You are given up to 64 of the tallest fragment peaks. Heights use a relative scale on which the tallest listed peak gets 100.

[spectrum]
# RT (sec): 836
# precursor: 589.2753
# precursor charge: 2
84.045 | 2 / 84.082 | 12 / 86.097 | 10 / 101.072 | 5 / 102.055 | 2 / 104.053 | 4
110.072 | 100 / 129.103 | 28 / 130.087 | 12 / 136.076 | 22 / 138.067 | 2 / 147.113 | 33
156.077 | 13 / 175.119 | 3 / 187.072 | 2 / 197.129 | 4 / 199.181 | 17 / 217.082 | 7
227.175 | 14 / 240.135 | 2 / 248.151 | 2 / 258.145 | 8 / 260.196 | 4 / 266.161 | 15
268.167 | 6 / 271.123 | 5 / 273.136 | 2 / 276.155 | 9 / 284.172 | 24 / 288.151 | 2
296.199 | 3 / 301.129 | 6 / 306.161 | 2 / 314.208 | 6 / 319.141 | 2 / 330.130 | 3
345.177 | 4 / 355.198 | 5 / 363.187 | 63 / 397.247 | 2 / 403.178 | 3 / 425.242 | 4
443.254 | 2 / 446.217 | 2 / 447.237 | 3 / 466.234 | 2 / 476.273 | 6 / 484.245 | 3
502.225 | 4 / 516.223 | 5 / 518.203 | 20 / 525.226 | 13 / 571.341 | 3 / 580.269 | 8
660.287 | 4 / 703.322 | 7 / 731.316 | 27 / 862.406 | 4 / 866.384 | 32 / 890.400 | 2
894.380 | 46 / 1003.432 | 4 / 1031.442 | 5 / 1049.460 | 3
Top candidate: MRDDAAAYHK
Chance of being right: 0.99
Modified residues: none
Share of listed intensity explained: 63%
Protein's organism: Caenorhabditis elegans
Neutral mass: 1176.536 Da
Order taken from the database: M1-R2
Peak annotations:
84.08  Imm-K-17
104.05  Imm-M
110.07  Imm-H
129.10  y1-18
130.09  y1-17
136.08  Imm-Y
147.11  y1
187.07  internal DA
266.16  y2-18
271.12  b2-17
273.14  internal YH-28
284.17  y2
288.15  b2
301.13  internal YH
403.18  b3
447.24  y3
516.22  b9^2
518.20  b4
580.27  precursor-18^2
660.29  b6
703.32  a7
731.32  b7
866.38  a8
890.40  y8
894.38  b8
1031.44  b9

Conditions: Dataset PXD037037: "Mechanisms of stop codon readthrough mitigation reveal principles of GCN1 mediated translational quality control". The study's record names Caenorhabditis elegans and Homo sapiens. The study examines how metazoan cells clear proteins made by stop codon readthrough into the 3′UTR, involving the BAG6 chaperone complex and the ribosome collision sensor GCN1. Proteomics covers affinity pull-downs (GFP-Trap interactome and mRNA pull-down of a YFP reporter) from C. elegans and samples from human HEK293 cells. The peptides result from digestion with trypsin. Fragmentation was carried out by HCD, with Q Exactive HF as the instrument.